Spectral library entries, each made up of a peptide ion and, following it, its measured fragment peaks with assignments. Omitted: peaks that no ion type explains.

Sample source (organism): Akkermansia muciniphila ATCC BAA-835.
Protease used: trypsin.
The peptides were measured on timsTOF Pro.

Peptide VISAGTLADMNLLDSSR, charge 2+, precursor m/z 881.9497
254.150=24 "int. ISA-H2O"
272.159=25 "int. ISA"
282.178=35 "b3-H2O"
300.193=66 "b3"
317.144=35 "int. SAGT"
343.194=19 "int. AGTL"
349.183=72 "y3"
353.219=74 "b4-H2O"
371.223=30 "b4"
428.245=28 "b5"
464.209=148 "y4"
511.283=100 "b6-H2O"
529.296=220 "b6"
577.292=199 "y5"
614.384=43 "a7"
624.366=169 "b7-H2O"
642.380=150 "b7"
690.366=26 "y6"
695.408=76 "b8-H2O"
713.417=65 "b8"
732.360=45 "y14++"
804.412=146 "y7"
873.443=223 "p-NH3++"
935.456=126 "y8"
1050.485=184 "y9"
1121.528=169 "y10"
1234.615=62 "y11"
1550.741=342 "y15"
1762.887=999 "p"
Match probability: 0.99

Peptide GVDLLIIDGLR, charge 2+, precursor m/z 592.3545
272.124=297 "b3"
286.139=30 "int. IDG"
342.199=105 "int. DLL"
345.224=187 "y3"
357.213=249 "a4"
385.208=199 "b4"
399.220=38 "int. IIDG"
400.256=55 "y7++"
443.224=18 "y4-NH3"
460.249=233 "y4"
470.296=190 "a5"
480.281=37 "b5-H2O"
498.289=205 "b5"
514.313=34 "y9++"
573.333=742 "y5"
583.346=53 "p-H2O++"
583.846=59 "p-NH3++"
611.370=106 "b6"
669.392=26 "y6-NH3"
686.416=999 "y6"
781.492=46 "y7-H2O"
799.503=660 "y7"
912.577=252 "y8"
1027.618=34 "y9"
Match probability: 0.99

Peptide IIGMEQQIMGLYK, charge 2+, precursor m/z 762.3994
199.179=24 "a2"
227.179=32 "b2"
284.196=120 "b3"
310.176=88 "y2"
387.241=66 "a4"
415.239=49 "b4"
431.197=35 "int. IGME"
446.169=64 "int. GMEQ"
480.279=268 "y4"
490.766=24 "y8++"
516.287=24 "a5"
544.278=75 "b5"
555.282=29 "y9++"
611.321=188 "y5"
620.812=47 "y10++"
672.336=82 "b6"
724.400=119 "y6"
772.395=32 "a7"
800.393=102 "b7"
835.438=39 "y7-NH3"
852.461=182 "y7"
913.482=34 "b8"
963.494=20 "y8-NH3"
980.518=180 "y8"
1044.522=25 "b9"
1109.565=56 "y9"
1110.567=72 "y9 13C"
1297.628=346 "y11"
1392.689=56 "y12-H2O"
1410.709=397 "y12"
1523.785=999 "p"
Match probability: 0.99

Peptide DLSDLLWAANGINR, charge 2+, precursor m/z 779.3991
429.235=114 "int. LSDL"
431.177=899 "b4"
459.269=152 "y4"
516.263=90 "a5"
526.252=231 "b5-H2O"
544.258=909 "b5"
573.316=241 "y5"
627.324=242 "y6-NH3"
644.347=999 "y6"
656.340=500 "y12-H2O++"
715.384=872 "y7"
896.453=82 "b8-H2O"
901.465=872 "y8"
1014.544=129 "y9"
Match probability: 0.99